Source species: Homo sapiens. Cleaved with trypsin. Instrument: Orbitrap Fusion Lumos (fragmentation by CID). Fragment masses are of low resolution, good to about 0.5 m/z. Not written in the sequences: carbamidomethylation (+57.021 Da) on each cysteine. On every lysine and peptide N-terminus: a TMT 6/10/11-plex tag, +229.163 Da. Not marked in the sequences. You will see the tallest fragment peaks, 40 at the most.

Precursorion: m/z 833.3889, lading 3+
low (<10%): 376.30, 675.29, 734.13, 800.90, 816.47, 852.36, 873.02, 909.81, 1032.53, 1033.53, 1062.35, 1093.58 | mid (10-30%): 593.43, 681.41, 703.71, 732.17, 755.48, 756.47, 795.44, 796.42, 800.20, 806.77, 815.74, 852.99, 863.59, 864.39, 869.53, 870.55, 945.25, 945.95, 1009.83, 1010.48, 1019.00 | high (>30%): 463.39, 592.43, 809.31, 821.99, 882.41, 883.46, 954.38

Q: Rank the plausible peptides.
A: {"SNSYNSPGGGGGSDYNYESK": 0.99}

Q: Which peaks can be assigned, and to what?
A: y1 376.30 | y2 463.39 | y3 592.43 | y3+i 593.43 | y10^2 675.29 | b4 681.41 | y11^2 703.71 | y12^2 732.17 | b14^2 734.13 | y4 755.48 | y4+i 756.47 | b5 795.44 | b5+i 796.42 | y14^2 809.31 | b15^2 815.74 | y15^2 852.36 | b16-18^2 863.59 | y5 869.53 | y5+i 870.55 | b6 882.41 | b6+i 883.46 | y16^2 909.81 | b17^2 954.38 | y6 1032.53 | b19^2 1062.35 | b9 1093.58

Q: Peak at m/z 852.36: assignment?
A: At m/z 852.36: y15^2, corresponding to the last 15 residues (SPGGGGGSDYNYESK), charge 2+.

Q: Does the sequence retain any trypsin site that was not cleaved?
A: Zero missed sites.